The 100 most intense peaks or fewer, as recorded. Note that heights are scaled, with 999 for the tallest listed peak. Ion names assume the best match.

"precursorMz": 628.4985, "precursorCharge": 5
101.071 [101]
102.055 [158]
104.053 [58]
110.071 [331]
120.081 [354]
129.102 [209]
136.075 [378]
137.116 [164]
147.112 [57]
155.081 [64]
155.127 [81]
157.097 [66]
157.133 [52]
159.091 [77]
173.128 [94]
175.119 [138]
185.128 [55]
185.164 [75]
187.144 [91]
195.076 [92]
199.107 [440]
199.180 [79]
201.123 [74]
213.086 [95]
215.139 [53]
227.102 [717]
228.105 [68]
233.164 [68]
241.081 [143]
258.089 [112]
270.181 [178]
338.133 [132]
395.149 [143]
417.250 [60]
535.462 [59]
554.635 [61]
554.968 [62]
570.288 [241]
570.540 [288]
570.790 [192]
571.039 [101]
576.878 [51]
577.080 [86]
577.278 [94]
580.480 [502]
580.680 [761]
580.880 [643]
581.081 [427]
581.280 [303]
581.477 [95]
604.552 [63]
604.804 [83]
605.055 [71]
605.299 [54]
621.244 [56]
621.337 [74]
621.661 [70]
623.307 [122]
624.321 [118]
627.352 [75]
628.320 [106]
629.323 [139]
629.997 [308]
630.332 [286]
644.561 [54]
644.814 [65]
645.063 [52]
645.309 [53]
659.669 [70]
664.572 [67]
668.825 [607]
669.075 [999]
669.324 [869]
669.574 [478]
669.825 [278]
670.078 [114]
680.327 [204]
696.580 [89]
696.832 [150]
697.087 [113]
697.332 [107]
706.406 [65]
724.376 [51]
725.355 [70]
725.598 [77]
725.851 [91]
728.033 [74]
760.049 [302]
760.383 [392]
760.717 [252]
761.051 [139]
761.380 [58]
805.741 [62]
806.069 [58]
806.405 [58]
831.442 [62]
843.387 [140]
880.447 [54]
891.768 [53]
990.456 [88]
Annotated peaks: 175.119 (y1 +R), 417.250 (y3 +LE), 706.406 (y11++), 831.442 (y13++ +SY), 554.635 (y13+++), 621.337 (y15+++ +AE), 659.669 (y16+++ +D), 760.049 (y19+++ +PGF), 805.741 (y20+++ +H), 580.480 (y24^5), 241.081 (b2 +(-17.03)-QE), 338.133 (b3 +P), 213.086 (a2), 101.071 (Imm-Q), 102.055 (Imm-E), 110.071 (Imm-H), 120.081 (Imm-F), 136.075 (Imm-Y), 554.968 (y13+++ isotope), 580.680 (y24^5 isotope), 580.880 (y24^5 2nd isotope), 581.081 (y24^5 3rd isotope), 760.383 (y19+++ isotope), 760.717 (y19+++ 2nd isotope), 761.051 (y19+++ 3rd isotope), 806.069 (y20+++ isotope), 806.405 (y20+++ 2nd isotope)
Top hit: (-17.03)-QEPEPC(+57.02)HPGFDAESYTFTVPRRHLER (confidence 99%)
Modified residues: cyclisation to pyroglutamate on the N-terminus and carbamidomethylation on C6; Chemical formula: C138H200N40O43S; Calculated mass: 3137.4414 Da; Explained intensity: 34%; Bond coverage: 10 of 25; Protein: Cadherin-1 (CDH1, P12830); Organism: Homo sapiens

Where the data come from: The sample originates from Homo sapiens. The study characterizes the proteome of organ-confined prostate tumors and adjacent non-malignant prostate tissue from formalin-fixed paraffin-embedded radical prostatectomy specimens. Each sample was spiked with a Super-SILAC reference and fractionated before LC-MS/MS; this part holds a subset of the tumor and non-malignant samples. Recorded for this sample: material: prostate tissue (FFPE radical prostatectomy); extract: whole cell protein extract, SAX fractionated; method: Super-SILAC spike-in reference, Q Exactive. How were the ions fragmented? By HCD.